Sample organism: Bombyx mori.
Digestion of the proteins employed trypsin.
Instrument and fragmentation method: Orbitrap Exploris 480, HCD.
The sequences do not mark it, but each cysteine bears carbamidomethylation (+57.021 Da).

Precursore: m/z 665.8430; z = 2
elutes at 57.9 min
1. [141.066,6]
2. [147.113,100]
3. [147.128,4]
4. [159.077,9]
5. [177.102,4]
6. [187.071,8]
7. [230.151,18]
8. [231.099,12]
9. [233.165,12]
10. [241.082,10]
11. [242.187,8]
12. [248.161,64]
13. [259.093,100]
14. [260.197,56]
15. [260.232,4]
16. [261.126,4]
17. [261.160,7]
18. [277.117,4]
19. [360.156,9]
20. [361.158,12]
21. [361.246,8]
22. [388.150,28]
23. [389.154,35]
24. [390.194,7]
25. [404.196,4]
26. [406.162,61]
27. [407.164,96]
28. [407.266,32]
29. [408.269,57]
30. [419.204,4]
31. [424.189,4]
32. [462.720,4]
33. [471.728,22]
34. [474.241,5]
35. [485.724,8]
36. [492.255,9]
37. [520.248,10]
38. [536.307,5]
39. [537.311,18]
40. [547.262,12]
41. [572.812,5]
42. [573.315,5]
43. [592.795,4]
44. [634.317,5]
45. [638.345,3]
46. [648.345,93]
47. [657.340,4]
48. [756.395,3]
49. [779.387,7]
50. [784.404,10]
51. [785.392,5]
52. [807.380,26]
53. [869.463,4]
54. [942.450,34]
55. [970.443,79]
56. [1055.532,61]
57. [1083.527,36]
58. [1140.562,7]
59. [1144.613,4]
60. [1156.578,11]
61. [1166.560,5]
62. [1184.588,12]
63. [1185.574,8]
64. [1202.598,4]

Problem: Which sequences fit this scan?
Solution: GEGFRPYYITK, 99%

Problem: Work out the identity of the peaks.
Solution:
  147.113 y1
  248.161 y2
  361.246 y3
  1144.613 y9
  572.812 y9++
  187.071 b2
  547.262 b5
  807.380 b7
  404.196 b7++
  970.443 b8
  485.724 b8++
  1083.527 b9
  592.795 b10++
  230.151 y2-H2O
  1166.560 b10-H2O
  159.077 a2
  779.387 a7
  942.450 a8
  1055.532 a9
  424.189 internal PYY
  573.315 y9++ isotope

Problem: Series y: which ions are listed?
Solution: y1, y2, y3 and y9.

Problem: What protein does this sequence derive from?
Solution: 26S proteasome regulatory subunit 8 (101747034, A0A8R1WJE1), residues 14 to 24.

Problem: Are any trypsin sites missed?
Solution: There are none.

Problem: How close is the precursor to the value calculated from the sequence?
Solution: Calculation gives m/z 665.8431, hence an error of -0.2 ppm.